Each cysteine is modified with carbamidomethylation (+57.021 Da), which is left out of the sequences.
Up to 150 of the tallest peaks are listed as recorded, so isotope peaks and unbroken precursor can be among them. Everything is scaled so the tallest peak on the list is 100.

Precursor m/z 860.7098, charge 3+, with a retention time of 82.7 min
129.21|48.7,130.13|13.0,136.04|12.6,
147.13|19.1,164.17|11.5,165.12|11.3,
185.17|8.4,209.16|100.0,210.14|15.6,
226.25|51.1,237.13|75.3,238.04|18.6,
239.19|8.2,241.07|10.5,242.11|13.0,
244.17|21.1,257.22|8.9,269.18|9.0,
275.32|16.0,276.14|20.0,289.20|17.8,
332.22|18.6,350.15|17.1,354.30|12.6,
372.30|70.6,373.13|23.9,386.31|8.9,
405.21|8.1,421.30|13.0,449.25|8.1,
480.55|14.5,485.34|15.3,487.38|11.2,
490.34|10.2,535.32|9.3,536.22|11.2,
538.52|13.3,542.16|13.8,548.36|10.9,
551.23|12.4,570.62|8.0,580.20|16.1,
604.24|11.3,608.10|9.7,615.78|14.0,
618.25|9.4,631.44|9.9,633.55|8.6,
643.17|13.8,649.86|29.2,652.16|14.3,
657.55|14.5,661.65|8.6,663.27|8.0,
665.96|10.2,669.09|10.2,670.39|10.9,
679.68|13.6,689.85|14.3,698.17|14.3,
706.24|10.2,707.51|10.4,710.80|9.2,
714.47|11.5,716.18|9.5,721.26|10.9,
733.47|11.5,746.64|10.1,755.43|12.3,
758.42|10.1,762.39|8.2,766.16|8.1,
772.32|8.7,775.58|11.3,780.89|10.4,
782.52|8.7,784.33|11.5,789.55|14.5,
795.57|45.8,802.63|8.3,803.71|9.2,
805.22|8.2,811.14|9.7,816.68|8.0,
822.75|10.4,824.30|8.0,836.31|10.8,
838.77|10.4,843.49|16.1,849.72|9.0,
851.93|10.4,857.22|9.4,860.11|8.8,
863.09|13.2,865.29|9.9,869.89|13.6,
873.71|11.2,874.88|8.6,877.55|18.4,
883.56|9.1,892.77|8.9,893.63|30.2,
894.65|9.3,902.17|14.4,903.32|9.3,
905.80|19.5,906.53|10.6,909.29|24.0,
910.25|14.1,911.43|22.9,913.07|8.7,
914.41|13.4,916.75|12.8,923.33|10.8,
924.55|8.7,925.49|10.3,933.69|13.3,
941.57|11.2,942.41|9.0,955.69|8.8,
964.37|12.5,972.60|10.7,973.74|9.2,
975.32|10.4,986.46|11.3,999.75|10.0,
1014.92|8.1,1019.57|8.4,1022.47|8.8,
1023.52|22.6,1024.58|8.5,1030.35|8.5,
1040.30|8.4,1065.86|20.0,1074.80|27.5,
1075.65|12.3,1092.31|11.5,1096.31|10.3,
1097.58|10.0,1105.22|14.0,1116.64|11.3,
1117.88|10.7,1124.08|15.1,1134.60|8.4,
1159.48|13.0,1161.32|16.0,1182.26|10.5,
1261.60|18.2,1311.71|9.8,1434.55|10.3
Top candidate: HVIADLEDHES(+79.97)S(+79.97)DEEGTALPKK (confidence 0.99)
Calculated mass: 2579.0830 Da
Error: +9.5 ppm
Bond coverage: 12 of 21
Species: Saccharomyces cerevisiae
Observed mass: 2579.108 Da
Fragment assignments:
129.21  y1-H2O
147.13  y1
209.16  a2
237.13  b2
257.22  y2-H2O
275.32  y2
332.22  b3-H2O
350.15  b3
354.30  y3-H2O
372.30  y3
373.13  y3 13C
421.30  b4
485.34  y4
536.22  b5
714.47  y7
795.57  y14-H3PO4(2+)
843.49  y8
893.63  b8 or y15-NH3(2+)
972.60  y9
1159.48  b10

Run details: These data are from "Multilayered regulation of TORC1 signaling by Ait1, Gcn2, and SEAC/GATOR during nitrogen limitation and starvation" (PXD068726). The biological source of the sample is Saccharomyces cerevisiae. The digestion used trypsin. What were the spectra measured on? Orbitrap Fusion Lumos. MS2 resolution: low (0.5 m/z tolerance).